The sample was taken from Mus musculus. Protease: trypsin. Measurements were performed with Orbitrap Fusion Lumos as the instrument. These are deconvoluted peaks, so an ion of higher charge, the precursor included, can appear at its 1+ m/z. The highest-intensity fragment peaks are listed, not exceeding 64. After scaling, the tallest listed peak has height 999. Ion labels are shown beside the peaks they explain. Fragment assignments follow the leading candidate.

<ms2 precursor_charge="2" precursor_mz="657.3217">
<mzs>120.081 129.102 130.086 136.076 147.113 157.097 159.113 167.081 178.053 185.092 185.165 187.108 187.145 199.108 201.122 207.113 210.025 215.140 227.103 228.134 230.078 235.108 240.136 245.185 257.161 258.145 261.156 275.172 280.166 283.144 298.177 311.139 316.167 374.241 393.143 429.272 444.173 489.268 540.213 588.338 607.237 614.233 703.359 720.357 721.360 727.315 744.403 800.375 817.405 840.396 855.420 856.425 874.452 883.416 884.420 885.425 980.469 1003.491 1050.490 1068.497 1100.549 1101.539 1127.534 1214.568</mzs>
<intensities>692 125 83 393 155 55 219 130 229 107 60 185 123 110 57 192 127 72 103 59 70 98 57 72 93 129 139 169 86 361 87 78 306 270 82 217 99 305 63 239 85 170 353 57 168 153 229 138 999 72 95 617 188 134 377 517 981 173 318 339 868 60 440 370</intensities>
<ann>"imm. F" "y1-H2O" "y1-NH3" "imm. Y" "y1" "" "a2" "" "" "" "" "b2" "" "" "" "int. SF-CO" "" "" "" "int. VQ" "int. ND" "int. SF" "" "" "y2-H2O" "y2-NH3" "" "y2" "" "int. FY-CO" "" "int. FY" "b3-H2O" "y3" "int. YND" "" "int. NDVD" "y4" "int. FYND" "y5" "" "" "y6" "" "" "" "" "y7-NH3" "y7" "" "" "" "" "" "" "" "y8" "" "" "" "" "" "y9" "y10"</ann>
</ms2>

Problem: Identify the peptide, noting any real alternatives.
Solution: VSFYNDVDVQK (confidence 99%)

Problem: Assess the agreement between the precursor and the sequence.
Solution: m/z calculated: 657.3222. Resulting error: -0.8 ppm.

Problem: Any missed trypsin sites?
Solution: The peptide contains none.

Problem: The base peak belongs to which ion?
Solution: m/z 817.405 is identified as y7, representing the last 7 residues (NDVDVQK), charge 1+.